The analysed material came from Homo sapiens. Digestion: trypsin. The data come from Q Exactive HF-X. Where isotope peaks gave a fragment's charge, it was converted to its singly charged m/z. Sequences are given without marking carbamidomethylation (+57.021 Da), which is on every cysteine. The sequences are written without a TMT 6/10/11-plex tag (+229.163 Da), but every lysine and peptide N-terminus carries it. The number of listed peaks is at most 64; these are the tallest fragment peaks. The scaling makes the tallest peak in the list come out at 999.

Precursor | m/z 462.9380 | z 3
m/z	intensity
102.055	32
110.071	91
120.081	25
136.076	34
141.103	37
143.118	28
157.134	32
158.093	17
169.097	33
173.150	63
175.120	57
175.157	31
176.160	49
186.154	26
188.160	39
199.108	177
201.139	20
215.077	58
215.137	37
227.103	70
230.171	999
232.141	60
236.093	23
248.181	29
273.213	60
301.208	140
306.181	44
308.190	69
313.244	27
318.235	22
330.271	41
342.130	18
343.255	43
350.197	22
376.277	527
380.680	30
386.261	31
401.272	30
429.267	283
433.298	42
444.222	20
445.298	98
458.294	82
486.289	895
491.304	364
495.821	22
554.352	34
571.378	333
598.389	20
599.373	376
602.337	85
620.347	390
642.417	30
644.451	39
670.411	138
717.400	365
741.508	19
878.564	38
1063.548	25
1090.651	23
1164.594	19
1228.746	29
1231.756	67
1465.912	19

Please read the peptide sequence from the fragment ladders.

Neutral precursor mass: 1385.792 Da, from m/z 462.9380 at charge 3+.

Reading from the C-terminal end, the y series starts at water plus a proton (19.018):
y1 376.277: +357.259 = K(+229.16)
y2 491.304: +115.027 = D
y3 620.347: +129.043 = E
y4 717.400: +97.053 = P
From the last y ion up to MH+: 669.40 = residues not identified by this step

b series, read from the N-terminus, starting from a proton (1.007):
b1 301.208: +300.201 = A with the terminal +229.16
b2 429.267: +128.059 = Q
b3 486.289: +57.022 = G
b4 599.373: +113.084 = L/I
b5 670.411: +71.038 = A

Peptide: AQGIAPEDK | calculated mass: 1385.792 Da. Note that the steps do not separate L from I.

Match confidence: 99%
Peak identities: 376.277 = y1 | 491.304 = y2 | 620.347 = y3 | 717.400 = y4 | 301.208 = b1 | 429.267 = b2 | 486.289 = b3 | 599.373 = b4 | 670.411 = b5 | 602.337 = y3-18 | 350.197 = y4-18^2 | 273.213 = a1 | 401.272 = a2 | 458.294 = a3 | 571.378 = a4 | 642.417 = a5 | 141.103 = int AP-28 | 169.097 = int AP | 199.108 = int PE-28 | 227.103 = int PE | 342.130 = int PED | 102.055 = imm. E | 230.171 = tag ion